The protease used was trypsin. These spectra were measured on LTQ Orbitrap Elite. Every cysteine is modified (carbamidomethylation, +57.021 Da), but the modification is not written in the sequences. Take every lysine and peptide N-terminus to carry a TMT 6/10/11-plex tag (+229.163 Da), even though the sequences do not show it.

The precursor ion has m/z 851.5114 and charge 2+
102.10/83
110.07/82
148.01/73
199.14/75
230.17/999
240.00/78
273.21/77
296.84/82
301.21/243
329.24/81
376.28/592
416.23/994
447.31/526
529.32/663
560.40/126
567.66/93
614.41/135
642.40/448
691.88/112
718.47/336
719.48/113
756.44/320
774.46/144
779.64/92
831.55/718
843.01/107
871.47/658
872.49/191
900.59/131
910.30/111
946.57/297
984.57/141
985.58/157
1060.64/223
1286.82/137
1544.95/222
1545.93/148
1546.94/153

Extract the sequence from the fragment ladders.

Precursor at m/z 851.5114 and 2+, hence neutral mass 1701.008 Da.

y ions in order from the C-terminus, measured from water plus a proton (19.018):
y1 376.28: +357.26 = K(+229.16)
y2 447.31: +71.03 = A
y3 560.40: +113.09 = L/I
y5 718.47: +158.07 = a gap that fits A + S, or G + T (order open)
y6 831.55: +113.08 = L/I
y7 946.57: +115.02 = a mass that would fit D
Delta (MH+ - last y): 755.45 = an unresolved gap

b series, read from the N-terminus, starting from a proton (1.007):
b1 301.21: +300.20 = A with the terminal +229.16
b2 416.23: +115.02 = D
b3 529.32: +113.09 = L/I
b4 642.40: +113.08 = L/I
b5 756.44: +114.04 = N
b6 871.47: +115.03 = a mass that would fit D

Sequence with mass gaps: ADLLN[gap 115.03]L[gap 158.07]LAK. Mass does not tell L from I, so L stands for either.

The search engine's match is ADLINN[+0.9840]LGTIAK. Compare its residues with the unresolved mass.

- N[+0.9840]: calculated 115.027, observed 115.03
- GT: calculated 158.069, observed 158.07
Calculated mass 1701.008 Da; observed 1701.008 Da.

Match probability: 99%
Peak annotations:
ion	m/z
whole tag	230.17
a1	273.21
b1	301.21
y1	376.28
b2	416.23
y2	447.31
b3	529.32
y3	560.40
b4	642.40
y5	718.47
b5	756.44
y6	831.55
b6	871.47
y7	946.57